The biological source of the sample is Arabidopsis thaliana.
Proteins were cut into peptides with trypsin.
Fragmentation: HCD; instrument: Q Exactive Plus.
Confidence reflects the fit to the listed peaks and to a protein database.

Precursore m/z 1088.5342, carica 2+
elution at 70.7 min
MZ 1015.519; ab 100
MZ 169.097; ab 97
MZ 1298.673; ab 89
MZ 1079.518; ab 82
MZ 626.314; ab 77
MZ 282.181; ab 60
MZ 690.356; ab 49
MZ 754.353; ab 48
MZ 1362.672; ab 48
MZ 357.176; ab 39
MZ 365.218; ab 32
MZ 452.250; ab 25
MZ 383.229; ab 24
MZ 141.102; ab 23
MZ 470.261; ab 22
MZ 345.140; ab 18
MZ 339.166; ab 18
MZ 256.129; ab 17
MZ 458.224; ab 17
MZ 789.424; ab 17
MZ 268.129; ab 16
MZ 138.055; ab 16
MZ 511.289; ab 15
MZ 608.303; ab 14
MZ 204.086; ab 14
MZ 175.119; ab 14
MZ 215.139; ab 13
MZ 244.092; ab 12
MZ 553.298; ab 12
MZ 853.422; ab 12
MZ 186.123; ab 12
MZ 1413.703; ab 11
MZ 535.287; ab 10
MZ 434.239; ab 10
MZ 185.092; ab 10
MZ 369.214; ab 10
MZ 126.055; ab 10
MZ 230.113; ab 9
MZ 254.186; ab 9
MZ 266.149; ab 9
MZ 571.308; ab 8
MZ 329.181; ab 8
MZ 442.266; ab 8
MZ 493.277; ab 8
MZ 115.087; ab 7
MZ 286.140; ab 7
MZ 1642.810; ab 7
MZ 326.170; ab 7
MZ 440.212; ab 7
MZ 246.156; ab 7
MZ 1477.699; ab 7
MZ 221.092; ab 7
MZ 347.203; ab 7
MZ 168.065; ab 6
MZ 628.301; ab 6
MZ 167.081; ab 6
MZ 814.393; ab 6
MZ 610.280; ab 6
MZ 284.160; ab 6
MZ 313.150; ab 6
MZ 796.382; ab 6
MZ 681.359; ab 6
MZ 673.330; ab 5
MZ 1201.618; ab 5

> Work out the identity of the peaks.
175.119 y1 +R, 246.156 y2 +A, 347.203 y3 +T, 754.353 y6 +PYM(ox), 853.422 y7 +V, 1079.518 y9 +PE, 1362.672 y12 +PSV, 1477.699 y13 +D, 286.140 b3 +TSP, 357.176 b4 +A, 470.261 b5 +L, 571.308 b6 +T, 814.393 b8 +QD, 690.356 y6-CH4SO, 789.424 y7-CH4SO, 1015.519 y9-CH4SO, 1201.618 y11-CH4SO, 1298.673 y12-CH4SO, 673.330 y12-NH3 2+, 1413.703 y13-CH4SO, 1642.810 y15-CH4SO, 268.129 b3-H2O, 339.166 b4-H2O, 452.250 b5-H2O, 553.298 b6-H2O, 681.359 b7-H2O, 796.382 b8-H2O, 329.181 a4, 442.266 a5, 256.129 internal SPA, 266.149 internal PSV-H2O, 282.181 internal PAL, 284.160 internal PSV, 326.170 internal VPE, 345.140 internal TQD, 369.214 internal SPAL, 383.229 internal PALT, 458.224 internal LTQD, 511.289 internal PALTQ, 626.314 internal PALTQD

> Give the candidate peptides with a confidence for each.
TSPALTQDPSVPEVPYM(ox)TAR
Match probability: 0.99

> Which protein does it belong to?
Receptor-like protein kinase FERONIA (FER, Q9SCZ4), residues 73 to 92; the same sequence is also encoded elsewhere (other genes: 4).

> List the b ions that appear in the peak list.
b3, b4, b5, b6 and b8.